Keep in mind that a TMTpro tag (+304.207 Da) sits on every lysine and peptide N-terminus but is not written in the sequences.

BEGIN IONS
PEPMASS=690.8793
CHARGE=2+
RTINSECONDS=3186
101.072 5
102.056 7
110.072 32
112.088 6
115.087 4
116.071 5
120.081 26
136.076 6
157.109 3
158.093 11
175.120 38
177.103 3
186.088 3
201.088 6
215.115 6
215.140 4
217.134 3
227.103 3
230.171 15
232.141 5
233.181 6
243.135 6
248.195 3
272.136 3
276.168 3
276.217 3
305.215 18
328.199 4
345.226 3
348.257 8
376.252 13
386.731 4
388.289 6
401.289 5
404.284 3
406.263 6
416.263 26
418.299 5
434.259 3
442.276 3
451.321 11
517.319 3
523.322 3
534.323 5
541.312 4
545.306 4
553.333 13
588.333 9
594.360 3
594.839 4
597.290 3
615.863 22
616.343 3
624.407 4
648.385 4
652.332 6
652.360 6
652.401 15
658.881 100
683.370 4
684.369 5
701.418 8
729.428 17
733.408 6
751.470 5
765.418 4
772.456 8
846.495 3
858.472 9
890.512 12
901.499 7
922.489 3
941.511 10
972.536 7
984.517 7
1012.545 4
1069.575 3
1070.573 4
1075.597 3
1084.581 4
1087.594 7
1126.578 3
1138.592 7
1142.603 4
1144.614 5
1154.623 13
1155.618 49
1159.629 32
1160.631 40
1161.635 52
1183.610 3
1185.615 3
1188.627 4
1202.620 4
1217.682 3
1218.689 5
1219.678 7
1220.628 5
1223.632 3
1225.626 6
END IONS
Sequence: AM(ox)EIAEALGR
Reliability: very strong
Modifications: oxidation on M2 | Elemental formula: C52[13C]7H102N14[15N]2O19S | Monoisotopic mass: 1379.7403 Da | Error: +2.7 ppm | Cleavages seen: 9 of 9 | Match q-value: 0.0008 | Precursor neutral mass: 1379.744 Da
Ion assignments: 102.056: imm(E) | 112.088: imm(R-NH3) | 157.109: y1-H2O | 158.093: y1-NH3 | 175.120: y1 | 215.115: y2-NH3 | 232.141: y2 | 305.215: tag ion | 328.199: y3-NH3 | 345.226: y3 | 348.257: a1 | 376.252: b1 | 416.263: y4 | 545.306: y5 | 588.333: b3-CH4SO | 616.343: y6 | 652.332: b3 | 658.881: p-CH4SO^2 | 701.418: b4-CH4SO | 729.428: y7 | 765.418: b4 | 772.456: b5-CH4SO | 858.472: y8 | 901.499: b6-CH4SO | 941.511: y9-CH4SO | 972.536: b7-CH4SO | 1188.627: b9-H2O

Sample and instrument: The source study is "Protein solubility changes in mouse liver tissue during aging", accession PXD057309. Species of origin: Mus musculus. Sample conditions: run type: fraction series; material: liver; fraction: 40. Protease: trypsin. Mass spectrometer Orbitrap Exploris 480, fragmentation HCD.